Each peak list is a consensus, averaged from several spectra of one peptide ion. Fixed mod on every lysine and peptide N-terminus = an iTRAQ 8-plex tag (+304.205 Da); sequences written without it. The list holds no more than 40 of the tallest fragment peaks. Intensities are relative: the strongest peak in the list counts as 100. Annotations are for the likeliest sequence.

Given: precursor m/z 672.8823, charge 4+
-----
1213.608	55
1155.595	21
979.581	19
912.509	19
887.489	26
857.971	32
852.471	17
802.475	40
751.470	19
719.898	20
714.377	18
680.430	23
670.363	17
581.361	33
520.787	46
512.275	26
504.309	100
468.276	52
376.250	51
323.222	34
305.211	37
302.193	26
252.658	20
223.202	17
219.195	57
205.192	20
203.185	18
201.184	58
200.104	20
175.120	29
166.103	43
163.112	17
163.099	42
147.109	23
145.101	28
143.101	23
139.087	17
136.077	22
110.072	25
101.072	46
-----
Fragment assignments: 175.120 = y_1 +R; 166.103 = y_4 3+ +IHA; 714.377 = y_6 +SM; 1213.608 = y_11; 887.489 = y_14 2+ +AGK; 376.250 = b_1 +A; 504.309 = b_2 +Q; 802.475 = b_5 +VAQ; 979.581 = b_14-NH3 2+; 101.072 = Q immonium; 110.072 = H immonium; 305.211 = cleaved tag
Assignment: AQVAQIAGKPSSEVSMIHAR
Confidence: 90%
Matched intensity: 39%; Source protein: Osmotically-inducible putative lipoprotein OsmE (osmE, P0ADB1); Residues: 46-65

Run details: Origin (species): Escherichia coli. The technique used to fragment the peptides was HCD.